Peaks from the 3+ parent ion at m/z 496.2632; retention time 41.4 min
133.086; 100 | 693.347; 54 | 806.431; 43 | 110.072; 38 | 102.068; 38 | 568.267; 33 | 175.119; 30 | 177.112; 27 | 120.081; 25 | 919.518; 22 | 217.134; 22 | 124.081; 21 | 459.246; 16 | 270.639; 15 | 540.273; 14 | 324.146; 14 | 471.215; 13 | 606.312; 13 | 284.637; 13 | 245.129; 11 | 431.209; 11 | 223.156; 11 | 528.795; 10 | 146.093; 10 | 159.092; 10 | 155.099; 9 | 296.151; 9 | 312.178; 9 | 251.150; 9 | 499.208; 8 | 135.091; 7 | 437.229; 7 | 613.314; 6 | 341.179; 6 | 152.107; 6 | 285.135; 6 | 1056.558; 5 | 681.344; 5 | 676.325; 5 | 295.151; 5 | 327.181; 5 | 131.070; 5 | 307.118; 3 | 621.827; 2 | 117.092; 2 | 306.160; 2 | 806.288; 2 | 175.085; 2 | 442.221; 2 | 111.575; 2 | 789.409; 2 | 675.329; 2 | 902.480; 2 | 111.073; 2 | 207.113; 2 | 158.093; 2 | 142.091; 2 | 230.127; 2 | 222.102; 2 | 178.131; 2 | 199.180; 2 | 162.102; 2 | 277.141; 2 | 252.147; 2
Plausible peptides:
1. PFWHILSFFHR (confidence 99%)
Mods: none | Bonds covered: 9 of 10 | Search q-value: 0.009 | Protein: Beta-1,6-galactofuranosyltransferase WbbI (wbbI, P37749) | Location: 75-85 | Precursor neutral mass: 1485.768 Da | Residues whose order the peaks leave open: P1-F2
Fragment annotation:
* 110.072 = H immonium
* 111.073 = H immonium M+1
* 120.081 = F immonium
* 158.093 = y1-NH3
* 159.092 = W immonium
* 175.119 = y1
* 217.134 = a2
* 223.156 = internal-HI-CO
* 230.127 = y3++
* 245.129 = b2
* 251.150 = internal-HI
* 284.637 = b4++
* 285.135 = internal-FH
* 295.151 = y2-NH3
* 296.151 = internal-WH-CO
* 312.178 = y2
* 324.146 = internal-WH
* 341.179 = b5++
* 431.209 = b3
* 437.229 = internal-WHI
* 442.221 = y3-NH3
* 459.246 = y3
* 471.215 = internal-FWH
* 528.795 = y8++
* 540.273 = a4
* 568.267 = b4
* 606.312 = y4
* 613.314 = y9-NH3++
* 621.827 = y9++
* 675.329 = y5-H2O
* 676.325 = y5-NH3
* 681.344 = b5
* 693.347 = y5
* 789.409 = y6-NH3
* 806.431 = y6
* 902.480 = y7-NH3
* 919.518 = y7

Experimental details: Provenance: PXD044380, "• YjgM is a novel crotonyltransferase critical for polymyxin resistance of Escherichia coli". Species: Escherichia coli. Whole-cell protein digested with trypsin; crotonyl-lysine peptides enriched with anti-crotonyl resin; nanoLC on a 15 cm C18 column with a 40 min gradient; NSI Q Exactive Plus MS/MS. Sample details: material: whole-cell protein; genotype: wild type; extract: crotonyl-lysine peptide enrichment. Proteolytic enzyme: trypsin. Fragmentation by HCD.